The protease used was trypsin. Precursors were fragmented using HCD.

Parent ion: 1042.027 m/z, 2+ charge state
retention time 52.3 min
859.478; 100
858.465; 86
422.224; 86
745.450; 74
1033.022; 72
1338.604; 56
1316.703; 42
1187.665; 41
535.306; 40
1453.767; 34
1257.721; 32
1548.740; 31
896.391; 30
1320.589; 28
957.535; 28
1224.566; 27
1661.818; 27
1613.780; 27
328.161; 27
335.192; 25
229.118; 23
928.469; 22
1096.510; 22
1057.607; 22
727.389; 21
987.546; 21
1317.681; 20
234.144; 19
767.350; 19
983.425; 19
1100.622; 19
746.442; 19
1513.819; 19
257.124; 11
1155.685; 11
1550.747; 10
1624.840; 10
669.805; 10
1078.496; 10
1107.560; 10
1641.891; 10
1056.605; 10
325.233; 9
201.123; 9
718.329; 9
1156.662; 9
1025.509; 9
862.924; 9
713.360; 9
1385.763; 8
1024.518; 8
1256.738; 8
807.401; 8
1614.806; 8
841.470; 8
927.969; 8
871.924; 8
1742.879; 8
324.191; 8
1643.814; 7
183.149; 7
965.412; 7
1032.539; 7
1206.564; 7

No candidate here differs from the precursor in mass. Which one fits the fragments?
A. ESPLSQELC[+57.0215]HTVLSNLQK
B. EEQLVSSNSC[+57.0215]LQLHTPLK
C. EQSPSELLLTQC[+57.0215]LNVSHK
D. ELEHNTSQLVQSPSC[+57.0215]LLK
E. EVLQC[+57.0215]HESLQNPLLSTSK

Chosen: E (EVLQC[+57.0215]HESLQNPLLSTSK). b and y ion matches: 0 for A, 0 for B, 2 for C, 1 for D and 26 for E.

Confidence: high, 99%
Explained peaks: 859.478 is y8, 422.224 is y4, 745.450 is y7, 1033.022 is prec-H2O++, 1338.604 is b11, 1316.703 is y12, 1187.665 is y11, 535.306 is y5, 1453.767 is y13, 1548.740 is b13, 896.391 is b7, 1320.589 is b11-H2O, 1224.566 is b10, 1661.818 is b14, 1613.780 is y14, 335.192 is y3, 229.118 is b2, 1096.510 is b9, 727.389 is y13++, 987.546 is y9, 234.144 is y2, 767.350 is b6, 983.425 is b8, 1100.622 is y10, 669.805 is b11++, 1078.496 is b9-H2O, 201.123 is a2, 718.329 is b12++, 862.924 is y15-NH3++, 807.401 is y14++, 841.470 is y8-H2O, 927.969 is y16++, 324.191 is b3-H2O, 1643.814 is b14-H2O, 965.412 is b8-H2O, 1206.564 is b10-H2O
Apparently also in the isolation window: AANAIQQQTVVVPASSLANAK (2+), giving 257.124 is b3, 328.161 is b4, 858.465 is y9, 957.535 is y10, 1056.605 is y11